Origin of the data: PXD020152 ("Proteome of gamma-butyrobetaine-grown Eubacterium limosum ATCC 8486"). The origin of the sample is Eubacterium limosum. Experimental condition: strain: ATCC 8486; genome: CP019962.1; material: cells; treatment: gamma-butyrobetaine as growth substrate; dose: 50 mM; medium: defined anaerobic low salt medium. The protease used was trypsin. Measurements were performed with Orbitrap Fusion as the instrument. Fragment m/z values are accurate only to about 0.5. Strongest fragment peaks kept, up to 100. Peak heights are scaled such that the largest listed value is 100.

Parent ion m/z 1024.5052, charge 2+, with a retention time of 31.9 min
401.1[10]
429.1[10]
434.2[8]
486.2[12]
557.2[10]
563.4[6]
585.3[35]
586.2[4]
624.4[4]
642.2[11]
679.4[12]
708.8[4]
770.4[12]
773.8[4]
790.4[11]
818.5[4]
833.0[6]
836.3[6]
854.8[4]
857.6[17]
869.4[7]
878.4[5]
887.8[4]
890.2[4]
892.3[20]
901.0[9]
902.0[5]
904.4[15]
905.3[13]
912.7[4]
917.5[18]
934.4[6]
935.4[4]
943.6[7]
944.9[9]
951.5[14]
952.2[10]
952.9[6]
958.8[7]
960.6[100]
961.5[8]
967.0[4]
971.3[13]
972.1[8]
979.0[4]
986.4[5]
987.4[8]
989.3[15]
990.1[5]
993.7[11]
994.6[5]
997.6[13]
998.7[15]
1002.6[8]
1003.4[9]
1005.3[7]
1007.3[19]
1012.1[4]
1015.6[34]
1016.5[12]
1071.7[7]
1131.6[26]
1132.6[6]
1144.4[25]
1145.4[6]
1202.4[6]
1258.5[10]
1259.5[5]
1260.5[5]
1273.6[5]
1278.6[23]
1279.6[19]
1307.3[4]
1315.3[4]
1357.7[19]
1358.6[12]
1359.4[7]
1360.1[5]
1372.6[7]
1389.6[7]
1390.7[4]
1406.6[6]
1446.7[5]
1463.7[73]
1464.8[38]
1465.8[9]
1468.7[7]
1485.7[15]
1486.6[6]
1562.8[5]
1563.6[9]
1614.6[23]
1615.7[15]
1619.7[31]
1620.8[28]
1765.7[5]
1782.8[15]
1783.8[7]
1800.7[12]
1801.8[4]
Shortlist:
1. AGHYGVGQFNINNLEWTK | firm, 99%
Molecular formula: C93H134N26O27 | Precursor error: +2.3 ppm | Matched intensity: 64% | Bond coverage: 14 of 17 | Precursor neutral mass: 2046.996 Da | Residues the ladder does not order: H3-Y4, N10-I11, T17-K18
Ion assignments:
* 960.6 = y16(2+)
* 1463.7 = y12
* 1464.8 = y12+i
* 585.3 = b6
* 1015.6 = p-18(2+)
* 1619.7 = y14
* 1620.8 = y14+i
* 1131.6 = y9
* 1144.4 = b11
* 1278.6 = y10
* 1614.6 = b15
* 1279.6 = y10+i
* 917.5 = b9
* 904.4 = y7
* 1485.7 = b14
* 1782.8 = y15 or b16-18
* 989.3 = y17(2+)
* 1615.7 = b15+i
* 951.5 = b17(2+) or y16-18(2+)
* 770.4 = b8
* 1800.7 = b16
* 486.2 = b5
* 642.2 = b7
* 790.4 = y6
* 1258.5 = b12
* 429.1 = b4
* 557.2 = a6
* 401.1 = a4
* 901.0 = b16(2+)
* 434.2 = y3
* 1372.6 = b13
* 1468.7 = b14-17
* 1389.6 = y11-17
* 563.4 = y4
* 1486.6 = b14+i
* 1145.4 = b11+i
* 1406.6 = y11
* 1132.6 = y9+i
* 1562.8 = y13
* 1446.7 = y12-17
* 1259.5 = b12+i
* 1801.8 = b16+i
* 1390.7 = y11-17+i
* 586.2 = b6+i
* 624.4 = b7-18